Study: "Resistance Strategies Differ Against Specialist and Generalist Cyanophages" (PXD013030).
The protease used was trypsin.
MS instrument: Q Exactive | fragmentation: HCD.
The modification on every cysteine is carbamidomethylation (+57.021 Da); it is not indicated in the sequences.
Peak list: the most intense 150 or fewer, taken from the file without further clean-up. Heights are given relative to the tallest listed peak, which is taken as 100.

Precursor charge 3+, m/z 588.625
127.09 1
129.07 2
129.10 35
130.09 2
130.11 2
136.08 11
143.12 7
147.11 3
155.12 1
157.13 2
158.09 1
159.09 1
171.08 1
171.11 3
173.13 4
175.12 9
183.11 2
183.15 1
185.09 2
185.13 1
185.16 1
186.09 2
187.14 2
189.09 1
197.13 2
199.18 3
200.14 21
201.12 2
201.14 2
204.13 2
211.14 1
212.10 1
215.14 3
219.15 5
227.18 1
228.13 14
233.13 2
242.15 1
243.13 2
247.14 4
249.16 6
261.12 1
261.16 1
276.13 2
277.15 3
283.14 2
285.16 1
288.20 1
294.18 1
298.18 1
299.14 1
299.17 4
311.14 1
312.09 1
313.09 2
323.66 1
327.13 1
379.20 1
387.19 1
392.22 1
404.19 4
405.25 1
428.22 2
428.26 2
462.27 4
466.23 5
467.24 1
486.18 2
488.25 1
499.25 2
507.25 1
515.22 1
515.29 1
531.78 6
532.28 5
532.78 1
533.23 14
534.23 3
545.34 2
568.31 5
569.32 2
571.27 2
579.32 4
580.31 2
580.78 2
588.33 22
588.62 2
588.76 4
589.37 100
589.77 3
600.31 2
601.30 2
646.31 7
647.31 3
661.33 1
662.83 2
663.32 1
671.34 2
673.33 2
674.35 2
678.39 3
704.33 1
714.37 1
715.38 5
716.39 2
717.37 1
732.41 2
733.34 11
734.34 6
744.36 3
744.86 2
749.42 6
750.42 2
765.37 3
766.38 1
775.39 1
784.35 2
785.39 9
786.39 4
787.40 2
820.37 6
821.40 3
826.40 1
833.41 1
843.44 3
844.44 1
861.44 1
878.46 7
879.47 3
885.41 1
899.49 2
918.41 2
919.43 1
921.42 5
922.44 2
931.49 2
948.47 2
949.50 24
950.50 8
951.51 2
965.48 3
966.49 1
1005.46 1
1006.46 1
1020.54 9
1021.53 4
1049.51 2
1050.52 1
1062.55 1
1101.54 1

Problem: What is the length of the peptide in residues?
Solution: Its length is 14 residues.

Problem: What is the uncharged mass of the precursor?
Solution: Computed: 1762.853 Da. Method: (m/z − 1.00728) × 3.

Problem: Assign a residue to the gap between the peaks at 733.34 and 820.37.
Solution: With a residue mass of 87.03, serine (S) matches the gap of 87.03.

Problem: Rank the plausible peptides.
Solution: KLYYFQTSSIENDR - 0.99

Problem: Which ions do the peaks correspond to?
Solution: 175.12 = y1, 404.19 = y3, 533.23 = y4, 646.31 = y5, 323.66 = y5^2+, 733.34 = y6, 820.37 = y7, 921.42 = y8, 405.25 = b3, 568.31 = b4, 715.38 = b5, 843.44 = b6, 158.09 = y1-NH3, 515.22 = y4-H2O, 826.40 = b6-NH3, 507.25 = b8-H2O^2+, 588.62 = prec^3+, 136.08 = Y immonium, 534.23 = y4 iso1, 569.32 = b4 iso1, 647.31 = y5 iso1, 716.39 = b5 iso1, 734.34 = y6 iso1, 844.44 = b6 iso1

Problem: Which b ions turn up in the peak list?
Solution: b3, b4, b5 and b6.

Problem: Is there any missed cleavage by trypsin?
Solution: The number of missed sites is 1: after K1.

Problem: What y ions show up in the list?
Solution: y1, y3, y4, y5, y6, y7 and y8.

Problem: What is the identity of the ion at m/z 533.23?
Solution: The peak at m/z 533.23 is the ion y4, which here means the last 4 residues (ENDR), charge 1+.